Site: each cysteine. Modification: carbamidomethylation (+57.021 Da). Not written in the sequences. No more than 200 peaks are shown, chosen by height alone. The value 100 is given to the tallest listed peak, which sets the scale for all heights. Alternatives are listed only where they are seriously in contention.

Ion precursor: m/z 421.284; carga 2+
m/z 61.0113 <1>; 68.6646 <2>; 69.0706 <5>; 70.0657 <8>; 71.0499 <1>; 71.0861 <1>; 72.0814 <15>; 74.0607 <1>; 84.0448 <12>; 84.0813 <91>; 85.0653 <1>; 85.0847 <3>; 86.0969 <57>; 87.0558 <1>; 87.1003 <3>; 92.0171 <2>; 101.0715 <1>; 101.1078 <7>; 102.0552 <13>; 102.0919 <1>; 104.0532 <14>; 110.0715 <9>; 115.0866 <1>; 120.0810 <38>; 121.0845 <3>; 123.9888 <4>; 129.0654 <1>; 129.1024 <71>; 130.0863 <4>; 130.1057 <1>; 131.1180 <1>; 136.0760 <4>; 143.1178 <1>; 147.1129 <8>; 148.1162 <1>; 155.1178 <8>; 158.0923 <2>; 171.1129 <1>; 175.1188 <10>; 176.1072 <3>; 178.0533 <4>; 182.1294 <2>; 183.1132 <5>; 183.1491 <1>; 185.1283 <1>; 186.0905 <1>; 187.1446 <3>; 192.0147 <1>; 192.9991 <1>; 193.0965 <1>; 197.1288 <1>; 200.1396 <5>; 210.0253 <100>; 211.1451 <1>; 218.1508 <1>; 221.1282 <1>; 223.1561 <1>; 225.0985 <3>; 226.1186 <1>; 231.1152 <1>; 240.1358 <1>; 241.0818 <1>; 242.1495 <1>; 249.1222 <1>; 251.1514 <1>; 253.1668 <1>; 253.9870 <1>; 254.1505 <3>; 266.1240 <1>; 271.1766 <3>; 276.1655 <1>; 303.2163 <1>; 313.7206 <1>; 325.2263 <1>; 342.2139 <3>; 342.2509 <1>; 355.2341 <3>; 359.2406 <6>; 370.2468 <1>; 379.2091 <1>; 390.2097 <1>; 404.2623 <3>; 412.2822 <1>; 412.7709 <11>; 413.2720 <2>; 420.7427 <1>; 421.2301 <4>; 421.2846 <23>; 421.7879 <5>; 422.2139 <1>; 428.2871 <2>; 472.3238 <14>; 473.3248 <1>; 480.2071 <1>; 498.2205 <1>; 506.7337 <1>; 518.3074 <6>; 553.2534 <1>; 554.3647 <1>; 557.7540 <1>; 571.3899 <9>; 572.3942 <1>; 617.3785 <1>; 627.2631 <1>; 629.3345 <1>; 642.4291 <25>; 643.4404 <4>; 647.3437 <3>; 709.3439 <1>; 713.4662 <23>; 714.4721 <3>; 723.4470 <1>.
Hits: {"KAAVIALR": "99%"}
Calculated mass: 840.5545 Da
Matched intensity: 47%
Protein: Large ribosomal subunit protein uL30 (RpL7, P32100)
Taxon: Drosophila melanogaster
Residues whose order the peaks leave open: none
Marked peaks:
* 72.08 = imm(V)
* 84.08 = imm(K-NH3)
* 85.08 = imm(K-NH3) isotope
* 86.10 = imm(L/I)
* 87.10 = imm(L/I) isotope
* 101.11 = a1
* 158.09 = y1-NH3
* 175.12 = y1
* 182.13 = b2-H2O
* 183.11 = b2-NH3
* 200.14 = b2
* 242.15 = int. AAV
* 253.17 = b3-H2O
* 254.15 = b3-NH3
* 271.18 = b3
* 325.23 = b7-H2O 2+
* 342.21 = y3-NH3
* 342.25 = a4
* 355.23 = int. AAVI
* 359.24 = y3
* 370.25 = b4
* 412.28 = parent-H2O 2+
* 412.77 = parent-NH3 2+
* 413.27 = parent-NH3 2+ isotope
* 421.28 = parent 2+
* 421.79 = parent 2+ isotope
* 472.32 = y4
* 473.32 = y4 isotope
* 554.36 = b6
* 571.39 = y5
* 572.39 = y5 isotope
* 642.43 = y6
* 713.47 = y7
* 714.47 = y7 isotope

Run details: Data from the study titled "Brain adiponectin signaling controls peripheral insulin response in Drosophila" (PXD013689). Sample species: Drosophila melanogaster. Experimental condition: material: whole larvae lysate; extract: anti-Myc immunoprecipitation. Proteins were proteolysed with trypsin. Mass spectrometer used: Q Exactive.